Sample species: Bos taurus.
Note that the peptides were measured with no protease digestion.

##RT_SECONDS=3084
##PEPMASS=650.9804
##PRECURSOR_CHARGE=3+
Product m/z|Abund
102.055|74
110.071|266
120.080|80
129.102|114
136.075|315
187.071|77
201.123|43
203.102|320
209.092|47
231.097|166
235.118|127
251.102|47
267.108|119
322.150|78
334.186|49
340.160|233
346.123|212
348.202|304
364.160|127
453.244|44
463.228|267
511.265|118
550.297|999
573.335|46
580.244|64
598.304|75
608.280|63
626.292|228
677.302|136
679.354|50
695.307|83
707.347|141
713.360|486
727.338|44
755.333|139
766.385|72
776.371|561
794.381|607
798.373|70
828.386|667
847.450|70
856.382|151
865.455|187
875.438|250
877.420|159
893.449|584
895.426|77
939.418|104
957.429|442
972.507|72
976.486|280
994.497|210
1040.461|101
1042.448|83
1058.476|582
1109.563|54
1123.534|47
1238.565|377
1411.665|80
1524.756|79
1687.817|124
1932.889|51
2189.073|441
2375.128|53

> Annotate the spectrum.
203.102 = y2 +PS, 340.160 = y3 +H, 453.244 = y4 +L, 550.297 = y5 +P, 713.360 = y6 +Y, 828.386 = y7 +D, 957.429 = y8 +E, 1058.476 = y9 +T, 334.186 = b3 +VPH, 463.228 = b4 +E, 707.347 = b6 +PF, 794.381 = b7 +S, 893.449 = b8 +V, 994.497 = b9 +T, 1123.534 = b10 +E, 1238.565 = b11 +D, 322.150 = y3-H2O, 939.418 = y8-H2O, 1040.461 = y9-H2O, 776.371 = b7-H2O, 875.438 = b8-H2O, 976.486 = b9-H2O, 679.354 = a6, 766.385 = a7, 865.455 = a8, 201.123 = internal VT, 231.097 = internal TE, 235.118 = internal PH, 267.108 = internal HE, 346.123 = internal TED, 348.202 = internal PLH, 364.160 = internal PHE, 511.265 = internal YPLH, 608.280 = internal PHEPF, 102.055 = Imm-E, 110.071 = Imm-H, 120.080 = Imm-F, 136.075 = Imm-Y

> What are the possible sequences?
VPHEPFSVTEDYPLHPS
How sure: 0.99

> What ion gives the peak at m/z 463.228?
At m/z 463.228: b4, corresponding to the first 4 residues (VPHE), charge 1+.

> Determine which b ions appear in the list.
b3, b4, b6, b7, b8, b9, b10 and b11.

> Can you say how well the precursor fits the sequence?
theoretical_mz=650.9793; error=+1.8 ppm.

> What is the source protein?
Calsyntenin-1 (CLSTN1, F1MD95), residues 477 to 493.